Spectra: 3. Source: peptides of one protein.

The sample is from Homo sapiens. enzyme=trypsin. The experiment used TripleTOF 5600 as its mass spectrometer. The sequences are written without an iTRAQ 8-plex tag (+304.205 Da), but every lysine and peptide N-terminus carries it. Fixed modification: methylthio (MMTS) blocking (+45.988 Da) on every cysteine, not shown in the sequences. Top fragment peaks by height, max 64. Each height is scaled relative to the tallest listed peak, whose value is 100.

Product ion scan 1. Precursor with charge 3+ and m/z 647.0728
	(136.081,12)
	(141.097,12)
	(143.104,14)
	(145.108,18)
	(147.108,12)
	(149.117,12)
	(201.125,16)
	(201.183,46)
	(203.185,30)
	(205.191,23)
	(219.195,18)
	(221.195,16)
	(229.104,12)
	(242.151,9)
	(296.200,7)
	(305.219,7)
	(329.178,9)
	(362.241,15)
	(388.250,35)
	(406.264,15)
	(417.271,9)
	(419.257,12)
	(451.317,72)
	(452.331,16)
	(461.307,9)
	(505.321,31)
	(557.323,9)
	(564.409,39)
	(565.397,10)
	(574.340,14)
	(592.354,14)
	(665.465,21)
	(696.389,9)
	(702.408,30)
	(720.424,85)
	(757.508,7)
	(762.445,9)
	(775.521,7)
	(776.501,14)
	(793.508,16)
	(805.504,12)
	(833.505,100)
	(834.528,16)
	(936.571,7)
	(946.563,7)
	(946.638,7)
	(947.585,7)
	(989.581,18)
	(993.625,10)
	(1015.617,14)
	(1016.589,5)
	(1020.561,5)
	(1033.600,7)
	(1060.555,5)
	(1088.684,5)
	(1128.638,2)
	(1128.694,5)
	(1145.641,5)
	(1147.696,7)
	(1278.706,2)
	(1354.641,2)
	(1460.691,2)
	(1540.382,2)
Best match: TVSQIISLQTLK (very strong, 99%)
Annotated peaks: 201.13 = IS internal, 242.15 = QI internal, 388.25 = y4-H2O 2+, 406.26 = b1, 451.32 = y1, 505.32 = b2, 564.41 = y2, 574.34 = b3-H2O, 592.35 = b3, 702.41 = b4-H2O, 720.42 = b4, 793.51 = y4, 805.50 = a5, 833.51 = b5, 993.63 = y6, 1015.62 = b7-H2O, 1016.59 = b7-NH3, 1033.60 = b7, 1088.68 = y7-H2O, 1128.69 = b8-H2O

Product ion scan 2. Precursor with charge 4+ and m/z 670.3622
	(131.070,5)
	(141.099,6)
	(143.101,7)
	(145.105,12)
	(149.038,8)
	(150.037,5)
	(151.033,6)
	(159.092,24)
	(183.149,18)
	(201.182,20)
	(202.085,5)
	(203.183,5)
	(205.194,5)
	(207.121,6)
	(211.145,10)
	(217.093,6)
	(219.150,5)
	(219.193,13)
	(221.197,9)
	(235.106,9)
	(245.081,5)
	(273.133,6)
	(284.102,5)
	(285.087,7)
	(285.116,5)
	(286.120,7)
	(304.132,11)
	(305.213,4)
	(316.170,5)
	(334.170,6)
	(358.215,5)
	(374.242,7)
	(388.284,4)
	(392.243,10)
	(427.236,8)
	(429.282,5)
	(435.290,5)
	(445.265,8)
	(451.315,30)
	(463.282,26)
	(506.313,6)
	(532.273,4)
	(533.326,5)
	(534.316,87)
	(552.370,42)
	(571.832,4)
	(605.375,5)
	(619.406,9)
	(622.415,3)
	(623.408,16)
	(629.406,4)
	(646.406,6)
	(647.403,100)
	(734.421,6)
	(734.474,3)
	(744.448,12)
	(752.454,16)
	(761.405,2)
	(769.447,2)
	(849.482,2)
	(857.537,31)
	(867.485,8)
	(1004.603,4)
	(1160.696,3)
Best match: SAALPIFSSFVSNWDEATK (very strong, 99%)
Annotated peaks: 159.09 = W immonium, 183.15 = LP-CO internal, 211.15 = LP internal, 235.11 = FS internal, 305.21 = intact tag, 358.22 = PIF internal, 392.24 = b1, 435.29 = a2, 445.27 = b2-H2O, 451.32 = y1, 463.28 = b2, 532.27 = PIFSS internal, 534.32 = b3, 552.37 = y2, 619.41 = a4, 623.41 = y3, 647.40 = b4, 734.42 = y4-H2O, 744.45 = b5, 752.45 = y4, 857.54 = b6, 867.49 = y5, 1004.60 = b7

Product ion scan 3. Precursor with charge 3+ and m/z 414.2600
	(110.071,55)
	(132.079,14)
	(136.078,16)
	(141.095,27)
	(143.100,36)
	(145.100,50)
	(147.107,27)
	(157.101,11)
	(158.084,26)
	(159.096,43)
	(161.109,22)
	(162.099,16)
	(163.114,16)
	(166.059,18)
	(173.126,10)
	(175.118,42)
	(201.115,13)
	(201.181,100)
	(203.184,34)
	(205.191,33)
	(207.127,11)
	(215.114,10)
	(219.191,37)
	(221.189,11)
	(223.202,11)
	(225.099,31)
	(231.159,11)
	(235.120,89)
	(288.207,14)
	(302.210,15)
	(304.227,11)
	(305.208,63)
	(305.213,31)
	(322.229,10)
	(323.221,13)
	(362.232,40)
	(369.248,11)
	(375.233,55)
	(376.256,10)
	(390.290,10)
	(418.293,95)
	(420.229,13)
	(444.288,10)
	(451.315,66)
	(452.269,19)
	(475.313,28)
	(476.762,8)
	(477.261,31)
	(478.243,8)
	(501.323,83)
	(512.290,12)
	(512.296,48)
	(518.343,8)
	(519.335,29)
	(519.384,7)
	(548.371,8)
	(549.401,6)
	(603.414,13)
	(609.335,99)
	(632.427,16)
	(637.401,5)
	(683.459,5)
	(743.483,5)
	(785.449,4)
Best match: LTLPHSIR (very strong, 99%)
Annotated peaks: 110.07 = H immonium, 175.12 = y1, 288.21 = y2, 305.21 = intact tag, 375.23 = y3, 418.29 = b1, 501.32 = b2-H2O, 512.30 = y4, 519.34 = b2, 609.34 = y5, 632.43 = b3

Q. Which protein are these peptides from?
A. Ribosomal L1 domain-containing protein 1 (RSL1D1, O76021).

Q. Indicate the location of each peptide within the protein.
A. LTLPHSIR (82-89), TVSQIISLQTLK (125-136), SAALPIFSSFVSNWDEATK (258-276).

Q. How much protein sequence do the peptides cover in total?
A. 39 of the 490 residues, or 8%.